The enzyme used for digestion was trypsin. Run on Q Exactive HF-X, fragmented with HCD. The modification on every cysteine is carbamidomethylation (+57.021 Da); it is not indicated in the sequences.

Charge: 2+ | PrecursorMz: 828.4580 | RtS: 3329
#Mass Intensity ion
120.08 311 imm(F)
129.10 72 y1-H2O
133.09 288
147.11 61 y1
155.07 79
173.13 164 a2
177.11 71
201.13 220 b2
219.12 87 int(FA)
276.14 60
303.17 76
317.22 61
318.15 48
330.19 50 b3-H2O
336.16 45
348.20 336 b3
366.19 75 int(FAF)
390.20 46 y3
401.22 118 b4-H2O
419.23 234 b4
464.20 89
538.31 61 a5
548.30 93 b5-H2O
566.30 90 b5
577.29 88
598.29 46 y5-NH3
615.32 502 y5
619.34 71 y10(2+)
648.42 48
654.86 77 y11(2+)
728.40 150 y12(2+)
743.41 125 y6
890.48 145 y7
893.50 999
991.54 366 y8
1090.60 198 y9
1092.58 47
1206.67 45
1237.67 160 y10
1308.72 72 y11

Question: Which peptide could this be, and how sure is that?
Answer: SLFAFVTFKPQNEK (prob. 0.99)

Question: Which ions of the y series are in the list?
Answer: y1, y3, y5, y6, y7, y8, y9, y10, y11 and y12.